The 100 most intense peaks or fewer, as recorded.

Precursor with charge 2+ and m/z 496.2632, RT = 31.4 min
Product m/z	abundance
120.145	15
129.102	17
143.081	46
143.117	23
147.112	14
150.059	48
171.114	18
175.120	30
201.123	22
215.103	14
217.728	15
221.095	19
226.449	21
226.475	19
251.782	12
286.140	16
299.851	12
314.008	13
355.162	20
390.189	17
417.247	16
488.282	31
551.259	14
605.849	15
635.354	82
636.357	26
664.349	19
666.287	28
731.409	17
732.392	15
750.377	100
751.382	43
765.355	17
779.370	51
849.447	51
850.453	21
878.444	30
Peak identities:
175.120 y1 +R
417.247 y3 +LE
488.282 y4 +A
635.354 y5 +F
750.377 y6 +D
849.447 y7 +V
143.081 b2 +AA
286.140 internal AVD
636.357 y5 isotope
751.382 y6 isotope
850.453 y7 isotope
Interpretation: AAVDFALER 99%
Chemical formula: C44H70N12O14
Theoretical neutral mass: 990.5134 Da
Explained intensity: 47%
Backbone bonds with an ion: 6 of 8
Order not shown by the fragments: L7-E8

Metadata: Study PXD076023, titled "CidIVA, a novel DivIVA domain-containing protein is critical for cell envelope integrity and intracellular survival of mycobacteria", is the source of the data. Conditions of this sample: organism: Mycobacterium smegmatis; material: cell lysate immunoprecipitate; treatment: anti-FLAG pull-down; time: 12 h growth. Digestion: trypsin. Mass spectrometer orbitrap, fragmentation HCD.